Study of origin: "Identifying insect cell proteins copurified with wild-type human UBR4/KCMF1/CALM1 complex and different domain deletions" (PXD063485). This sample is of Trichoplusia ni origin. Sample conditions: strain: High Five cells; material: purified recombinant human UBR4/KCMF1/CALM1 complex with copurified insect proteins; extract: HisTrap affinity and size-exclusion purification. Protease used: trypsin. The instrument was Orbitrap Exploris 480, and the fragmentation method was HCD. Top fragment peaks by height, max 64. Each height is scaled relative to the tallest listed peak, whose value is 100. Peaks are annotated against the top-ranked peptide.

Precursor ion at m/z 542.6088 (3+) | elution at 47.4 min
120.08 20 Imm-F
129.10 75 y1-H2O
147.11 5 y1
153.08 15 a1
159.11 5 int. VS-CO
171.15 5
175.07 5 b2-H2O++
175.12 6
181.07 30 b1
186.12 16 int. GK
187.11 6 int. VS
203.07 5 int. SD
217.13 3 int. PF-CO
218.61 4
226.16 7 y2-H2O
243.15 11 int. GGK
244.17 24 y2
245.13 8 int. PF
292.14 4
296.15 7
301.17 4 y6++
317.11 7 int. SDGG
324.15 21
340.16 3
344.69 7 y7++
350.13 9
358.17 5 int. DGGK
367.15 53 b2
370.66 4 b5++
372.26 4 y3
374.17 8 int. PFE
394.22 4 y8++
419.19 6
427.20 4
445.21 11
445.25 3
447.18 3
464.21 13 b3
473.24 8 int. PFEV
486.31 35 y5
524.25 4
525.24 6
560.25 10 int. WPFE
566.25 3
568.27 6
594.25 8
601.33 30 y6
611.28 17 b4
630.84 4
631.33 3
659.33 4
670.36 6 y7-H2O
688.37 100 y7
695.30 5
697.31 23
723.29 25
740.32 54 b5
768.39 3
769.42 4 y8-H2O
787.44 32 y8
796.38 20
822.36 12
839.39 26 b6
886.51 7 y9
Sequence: (+43.01)-HWPFEVVSDGGKPK (90%)
Elemental formula: C75H108N20O21
Monoisotopic mass: 1624.7998 Da
Explained intensity: 76%
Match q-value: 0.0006